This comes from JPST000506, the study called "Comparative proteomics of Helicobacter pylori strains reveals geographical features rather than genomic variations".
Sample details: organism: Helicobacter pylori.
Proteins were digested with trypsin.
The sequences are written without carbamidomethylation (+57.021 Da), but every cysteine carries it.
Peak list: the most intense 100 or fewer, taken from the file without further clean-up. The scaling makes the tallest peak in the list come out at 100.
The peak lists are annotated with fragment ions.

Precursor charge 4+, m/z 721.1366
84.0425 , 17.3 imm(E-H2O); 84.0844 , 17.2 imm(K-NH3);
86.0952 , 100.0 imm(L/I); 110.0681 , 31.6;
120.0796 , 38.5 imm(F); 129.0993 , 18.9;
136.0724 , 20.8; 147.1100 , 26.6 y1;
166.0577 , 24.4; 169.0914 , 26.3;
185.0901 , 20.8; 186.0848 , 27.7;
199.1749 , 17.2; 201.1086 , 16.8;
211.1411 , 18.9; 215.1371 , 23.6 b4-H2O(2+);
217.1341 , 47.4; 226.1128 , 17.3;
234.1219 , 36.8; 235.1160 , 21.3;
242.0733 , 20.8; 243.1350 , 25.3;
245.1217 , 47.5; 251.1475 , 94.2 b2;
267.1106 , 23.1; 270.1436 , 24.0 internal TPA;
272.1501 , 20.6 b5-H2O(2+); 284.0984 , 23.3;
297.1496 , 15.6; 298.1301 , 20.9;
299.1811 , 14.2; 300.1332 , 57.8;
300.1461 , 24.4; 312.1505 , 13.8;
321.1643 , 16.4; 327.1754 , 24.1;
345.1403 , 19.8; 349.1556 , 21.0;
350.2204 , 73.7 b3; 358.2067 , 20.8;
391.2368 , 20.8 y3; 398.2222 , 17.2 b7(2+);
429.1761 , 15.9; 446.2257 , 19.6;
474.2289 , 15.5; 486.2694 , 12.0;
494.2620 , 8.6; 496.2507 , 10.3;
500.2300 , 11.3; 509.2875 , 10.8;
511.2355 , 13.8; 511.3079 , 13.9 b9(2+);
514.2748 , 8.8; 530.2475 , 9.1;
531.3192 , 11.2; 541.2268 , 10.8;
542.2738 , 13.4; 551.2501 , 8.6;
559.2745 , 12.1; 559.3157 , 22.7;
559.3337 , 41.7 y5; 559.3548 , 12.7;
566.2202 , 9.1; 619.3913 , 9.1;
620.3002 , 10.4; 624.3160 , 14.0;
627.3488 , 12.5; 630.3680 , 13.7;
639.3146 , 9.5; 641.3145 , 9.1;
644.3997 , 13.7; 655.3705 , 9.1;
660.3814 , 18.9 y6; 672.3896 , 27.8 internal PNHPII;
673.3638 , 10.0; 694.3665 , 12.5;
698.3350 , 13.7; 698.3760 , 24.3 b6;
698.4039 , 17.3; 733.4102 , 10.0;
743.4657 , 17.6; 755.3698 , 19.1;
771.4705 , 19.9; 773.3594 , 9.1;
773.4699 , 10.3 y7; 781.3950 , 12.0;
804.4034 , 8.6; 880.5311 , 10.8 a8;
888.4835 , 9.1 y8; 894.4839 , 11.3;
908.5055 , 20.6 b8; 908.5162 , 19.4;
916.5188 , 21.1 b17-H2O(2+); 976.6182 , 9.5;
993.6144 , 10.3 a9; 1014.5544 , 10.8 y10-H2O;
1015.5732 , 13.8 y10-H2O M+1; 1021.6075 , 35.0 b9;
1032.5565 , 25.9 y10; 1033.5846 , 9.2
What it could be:
1. LHVPNHPIIPFIEGDGIGSDITPAMIK [99%]
Mods: none; Chemical formula: C132H209N33O37S; Precursor mass error: -1.2 ppm; Cleavages seen: 13 of 26; Protein: Isocitrate dehydrogenase [NADP] (icd, P56063); Organism: Helicobacter pylori; Precursor neutral mass: 2880.517 Da; Order taken from the database: L1-H2, P4-H6, P10-I17, G18-S19, P23-A24, M25-I26